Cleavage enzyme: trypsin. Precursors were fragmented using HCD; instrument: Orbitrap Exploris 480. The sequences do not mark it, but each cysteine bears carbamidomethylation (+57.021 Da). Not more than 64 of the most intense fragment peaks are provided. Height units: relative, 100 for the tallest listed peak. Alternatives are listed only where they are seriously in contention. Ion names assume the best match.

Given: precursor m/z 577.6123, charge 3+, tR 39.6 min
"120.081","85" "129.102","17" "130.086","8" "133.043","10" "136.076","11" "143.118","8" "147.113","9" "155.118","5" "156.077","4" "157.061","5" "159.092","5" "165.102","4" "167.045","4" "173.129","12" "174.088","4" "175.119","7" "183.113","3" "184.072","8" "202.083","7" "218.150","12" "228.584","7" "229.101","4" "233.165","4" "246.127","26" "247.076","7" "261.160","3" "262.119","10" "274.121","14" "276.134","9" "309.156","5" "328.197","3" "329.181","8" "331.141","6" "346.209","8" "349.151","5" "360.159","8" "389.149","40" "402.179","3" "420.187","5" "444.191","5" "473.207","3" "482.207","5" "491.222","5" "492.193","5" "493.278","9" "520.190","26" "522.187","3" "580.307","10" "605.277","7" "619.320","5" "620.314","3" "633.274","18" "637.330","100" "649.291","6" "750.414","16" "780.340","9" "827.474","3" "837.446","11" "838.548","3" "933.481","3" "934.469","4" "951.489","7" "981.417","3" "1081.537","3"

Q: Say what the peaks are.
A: 147.113 -> y1; 218.150 -> y2; 346.209 -> y3; 493.278 -> y4; 580.307 -> y5; 637.330 -> y6; 750.414 -> y7; 837.446 -> y8; 951.489 -> y9; 274.121 -> b2; 389.149 -> b3; 520.190 -> b4; 633.274 -> b5; 780.340 -> b6; 981.417 -> b8; 129.102 -> y1-H2O; 130.086 -> y1-NH3; 328.197 -> y3-H2O; 329.181 -> y3-NH3; 619.320 -> y6-H2O; 933.481 -> y9-H2O; 934.469 -> y9-NH3; 1081.537 -> y10-NH3; 133.043 -> a1; 246.127 -> a2; 492.193 -> a4; 605.277 -> a5; 174.088 -> int(NS-CO); 184.072 -> int(NS-H2O); 202.083 -> int(NS); 233.165 -> int(IF-CO); 247.076 -> int(DM); 261.160 -> int(IF); 262.119 -> int(FN); 276.134 -> int(FQ); 331.141 -> int(FNS-H2O); 349.151 -> int(FNS); 360.159 -> int(LDM); 420.187 -> int(GSFQ); 120.081 -> Imm-F

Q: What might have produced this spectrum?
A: CLDMIFNSIGSFQAK
Match confidence: high, 99%
Competing matches: n/a

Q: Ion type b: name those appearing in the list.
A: b2, b3, b4, b5, b6 and b8.

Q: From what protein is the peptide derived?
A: Kinesin-like protein KIF23 (KIF23, Q02241), residues 135 to 149.

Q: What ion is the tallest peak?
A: It is y6 at m/z 637.330: the last 6 residues (GSFQAK), charge 1+.